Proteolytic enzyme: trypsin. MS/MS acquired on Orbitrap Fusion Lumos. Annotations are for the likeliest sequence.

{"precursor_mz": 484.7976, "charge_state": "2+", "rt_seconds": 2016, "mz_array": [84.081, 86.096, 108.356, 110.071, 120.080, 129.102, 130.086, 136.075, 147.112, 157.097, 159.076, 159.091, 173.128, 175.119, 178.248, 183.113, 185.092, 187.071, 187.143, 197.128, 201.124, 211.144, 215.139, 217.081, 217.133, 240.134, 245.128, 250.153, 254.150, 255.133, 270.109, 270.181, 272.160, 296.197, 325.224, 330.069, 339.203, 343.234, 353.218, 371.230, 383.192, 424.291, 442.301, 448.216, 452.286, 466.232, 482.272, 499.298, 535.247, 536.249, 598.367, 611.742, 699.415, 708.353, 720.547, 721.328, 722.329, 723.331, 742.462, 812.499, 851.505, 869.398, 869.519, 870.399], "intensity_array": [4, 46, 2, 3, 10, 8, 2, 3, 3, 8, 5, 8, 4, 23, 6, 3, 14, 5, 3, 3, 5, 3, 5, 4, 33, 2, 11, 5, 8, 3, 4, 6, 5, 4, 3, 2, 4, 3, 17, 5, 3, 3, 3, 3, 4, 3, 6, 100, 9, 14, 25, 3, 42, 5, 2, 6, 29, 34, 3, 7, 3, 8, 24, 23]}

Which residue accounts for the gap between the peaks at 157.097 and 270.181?
Delta = 113.084; match: leucine or isoleucine (L/I) (residue mass 113.084).

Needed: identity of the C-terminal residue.
It is arginine (R).

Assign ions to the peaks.
175.119 [y1+]; 499.298 [y4+]; 250.153 [y4++]; 598.367 [y5+]; 699.415 [y6+]; 812.499 [y7+]; 869.519 [y8+]; 157.097 [b2+]; 270.181 [b3+]; 371.230 [b4+]; 482.272 [y4-NH3+]; 851.505 [y8-H2O+]; 353.218 [b4-H2O+]; 452.286 [b5-H2O+]; 129.102 [a2+]; 343.234 [a4+]; 173.128 [internal-TV-CO]; 183.113 [internal-TV-H2O]; 187.143 [internal-LT-CO]; 197.128 [internal-VP]; 201.124 [internal-TV]; 211.144 [internal-PL]; 215.139 [internal-LT]; 254.150 [internal-GLT-H2O]; 272.160 [internal-GLT]; 86.096 [immonium L/I]

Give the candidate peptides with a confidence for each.
VGLTVPLNR (99%)

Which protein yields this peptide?
Uncharacterized protein (CTM46_04190, A0A2D3LJL7), residues 871 to 879 (not unique: other genes encoding it, 12).